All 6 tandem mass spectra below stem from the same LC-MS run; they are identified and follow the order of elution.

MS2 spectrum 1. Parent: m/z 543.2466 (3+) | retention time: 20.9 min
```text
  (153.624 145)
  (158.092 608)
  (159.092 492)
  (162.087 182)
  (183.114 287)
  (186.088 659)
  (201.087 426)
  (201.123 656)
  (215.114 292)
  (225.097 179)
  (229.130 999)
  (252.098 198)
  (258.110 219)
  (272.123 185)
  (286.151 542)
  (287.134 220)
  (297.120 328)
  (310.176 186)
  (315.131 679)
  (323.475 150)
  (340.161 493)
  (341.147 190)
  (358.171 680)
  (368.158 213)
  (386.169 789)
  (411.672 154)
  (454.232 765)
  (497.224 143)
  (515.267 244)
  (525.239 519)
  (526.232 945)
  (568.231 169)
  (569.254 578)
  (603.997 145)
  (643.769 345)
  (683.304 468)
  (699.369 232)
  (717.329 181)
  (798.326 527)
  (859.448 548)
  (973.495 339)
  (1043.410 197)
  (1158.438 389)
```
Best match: LDLKDNMDNN[+0.9840]GSYK (confidence 98%)
Error: -1.0 ppm; Order not fixed by the main ion series: L1-L3, G11-S12, Y13-K14
Peak annotations: 454.232 is y4, 358.171 is KDN internal, 201.123 is a2, 569.254 is y5, 798.326 is y7, 683.304 is y6, 1158.438 is y10, 643.769 is y11++, 699.369 is b6, 1043.410 is y9, 310.176 is y2

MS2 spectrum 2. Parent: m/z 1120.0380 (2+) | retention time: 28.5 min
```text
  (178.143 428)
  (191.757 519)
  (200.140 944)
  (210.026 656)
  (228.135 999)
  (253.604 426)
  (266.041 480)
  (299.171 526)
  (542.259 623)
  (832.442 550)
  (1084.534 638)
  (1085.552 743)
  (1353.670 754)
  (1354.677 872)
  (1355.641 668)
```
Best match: NLANEENTPTAPHLIENQYA (confidence 90%)
Error: +2.7 ppm; Order not fixed by the main ion series: N1-L2, N4-E5, E6-T8, P9-A11, P12-A20
Peak annotations: 228.135 is b2, 200.140 is a2, 1354.677 is y12 isotope, 1353.670 is y12, 1084.534 is y9, 542.259 is b5, 299.171 is b3

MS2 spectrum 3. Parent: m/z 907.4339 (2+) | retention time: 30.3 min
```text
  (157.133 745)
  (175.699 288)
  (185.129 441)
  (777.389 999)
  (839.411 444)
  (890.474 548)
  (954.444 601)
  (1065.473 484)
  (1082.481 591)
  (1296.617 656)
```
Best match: AITTMDVQN[+0.9840]SYDDVLK (confidence 90%)
Error: +4.5 ppm; Order not fixed by the main ion series: A1-I2, T3-M5, D6-V7, S10-K16
Peak annotations: 157.133 is a2, 1296.617 is y11, 954.444 is y8, 1082.481 is y9, 1065.473 is y9-NH3, 839.411 is y7, 185.129 is b2

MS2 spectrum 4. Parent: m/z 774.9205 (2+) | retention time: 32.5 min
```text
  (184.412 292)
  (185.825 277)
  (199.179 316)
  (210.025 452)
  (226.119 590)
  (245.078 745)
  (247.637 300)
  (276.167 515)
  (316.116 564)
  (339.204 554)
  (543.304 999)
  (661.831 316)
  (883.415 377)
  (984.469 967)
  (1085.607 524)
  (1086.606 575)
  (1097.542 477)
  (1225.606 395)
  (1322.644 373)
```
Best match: ILPGAITTDIYDTR (confidence 90%)
Error: +4.5 ppm; Order not fixed by the main ion series: G4-A5, T8-D12, T13-R14
Peak annotations: 984.469 is y8, 226.119 is PGA internal, 339.204 is LPGA internal, 276.167 is y2, 1097.542 is y9, 1225.606 is y11, 883.415 is y7, 1322.644 is y12, 199.179 is a2, 661.831 is y12++

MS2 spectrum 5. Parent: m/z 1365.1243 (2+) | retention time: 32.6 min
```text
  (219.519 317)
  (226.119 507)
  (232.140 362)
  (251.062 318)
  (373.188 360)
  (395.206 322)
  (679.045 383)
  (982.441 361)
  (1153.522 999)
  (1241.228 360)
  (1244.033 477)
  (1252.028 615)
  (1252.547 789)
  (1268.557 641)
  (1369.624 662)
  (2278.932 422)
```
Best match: IIPQFMC[+57.0215]QGGDITN[+0.9840]GNGSGGESIYGR (confidence 85%)
Error: +4.4 ppm; Order not fixed by the main ion series: P3-I12, G15-N16, G17-I23, G25-R26
Peak annotations: 1153.522 is y12, 1369.624 is y14, 1268.557 is y13, 1252.028 is y24++, 226.119 is PQ internal, 232.140 is y2, 982.441 is y10, 373.188 is PQF internal, 395.206 is y3

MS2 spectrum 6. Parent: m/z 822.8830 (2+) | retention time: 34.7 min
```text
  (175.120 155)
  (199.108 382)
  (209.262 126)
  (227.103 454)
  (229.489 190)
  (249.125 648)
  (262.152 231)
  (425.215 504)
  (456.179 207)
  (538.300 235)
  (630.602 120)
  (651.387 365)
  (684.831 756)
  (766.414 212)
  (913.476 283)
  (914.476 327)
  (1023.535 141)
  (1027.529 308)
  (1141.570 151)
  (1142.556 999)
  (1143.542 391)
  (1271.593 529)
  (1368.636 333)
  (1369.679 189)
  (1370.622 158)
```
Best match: EFPEN[+0.9840]NFDLIYSR (confidence 95%)
Error: +2.9 ppm; Order not fixed by the main ion series: E1-F2
Peak annotations: 1142.556 is y9, 684.831 is y11++, 249.125 is a2, 1271.593 is y10, 425.215 is y3, 227.103 is PE internal, 199.108 is PE-CO internal, 651.387 is y5, 1368.636 is y11, 914.476 is y7 isotope, 1027.529 is y8, 913.476 is y7, 538.300 is y4, 262.152 is y2, 766.414 is y6, 175.120 is y1

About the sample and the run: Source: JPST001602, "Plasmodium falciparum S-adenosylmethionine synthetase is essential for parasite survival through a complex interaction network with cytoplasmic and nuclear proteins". Conditions of this sample: organism: Plasmodium falciparum; strain: NF54; extract: streptavidin pull-down of biotinylated proteins; method: nanoLC-MS/MS Orbitrap Exploris 480 DDA positive mode. Cleaved with trypsin. The method of fragmentation was HCD.